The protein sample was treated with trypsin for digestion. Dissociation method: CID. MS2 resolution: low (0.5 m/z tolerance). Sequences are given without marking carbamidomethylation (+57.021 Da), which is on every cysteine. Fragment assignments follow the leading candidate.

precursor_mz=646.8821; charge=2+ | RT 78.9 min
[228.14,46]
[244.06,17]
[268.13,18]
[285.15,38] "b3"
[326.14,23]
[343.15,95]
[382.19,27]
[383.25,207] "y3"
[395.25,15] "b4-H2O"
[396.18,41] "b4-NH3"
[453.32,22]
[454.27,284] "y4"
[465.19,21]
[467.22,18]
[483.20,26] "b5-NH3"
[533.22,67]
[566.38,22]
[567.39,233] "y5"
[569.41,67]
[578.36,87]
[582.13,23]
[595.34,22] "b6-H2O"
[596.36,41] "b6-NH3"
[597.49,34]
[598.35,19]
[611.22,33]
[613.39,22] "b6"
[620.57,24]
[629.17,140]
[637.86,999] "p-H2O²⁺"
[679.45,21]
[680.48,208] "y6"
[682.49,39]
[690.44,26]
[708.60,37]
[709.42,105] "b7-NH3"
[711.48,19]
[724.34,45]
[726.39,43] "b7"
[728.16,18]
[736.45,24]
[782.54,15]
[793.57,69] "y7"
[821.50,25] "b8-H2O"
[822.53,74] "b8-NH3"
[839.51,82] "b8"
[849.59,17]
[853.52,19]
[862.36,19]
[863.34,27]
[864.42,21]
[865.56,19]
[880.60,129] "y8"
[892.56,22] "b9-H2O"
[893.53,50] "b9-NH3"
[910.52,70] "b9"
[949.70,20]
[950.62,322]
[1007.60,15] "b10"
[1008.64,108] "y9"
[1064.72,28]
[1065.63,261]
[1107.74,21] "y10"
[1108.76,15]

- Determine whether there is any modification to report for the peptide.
  Yes; a heavy SILAC label on R12.

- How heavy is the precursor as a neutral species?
  By the relation M = (m/z − 1.00728) × 2, M is 1291.750 Da.

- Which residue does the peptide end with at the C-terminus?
  Arginine (R)

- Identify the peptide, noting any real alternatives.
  {"QGVQSLILAPTR[Label:13C(6)15N(4)]": 0.98}

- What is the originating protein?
  DEAD-box ATP-dependent RNA helicase CshA (cshA, Q99SH6), residues 68 to 79.

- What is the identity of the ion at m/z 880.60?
  The signal at m/z 880.60 corresponds to y8, namely the last 8 residues (SLILAPTR), charge 1+.

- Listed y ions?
  y3, y4, y5, y6, y7, y8, y9 and y10.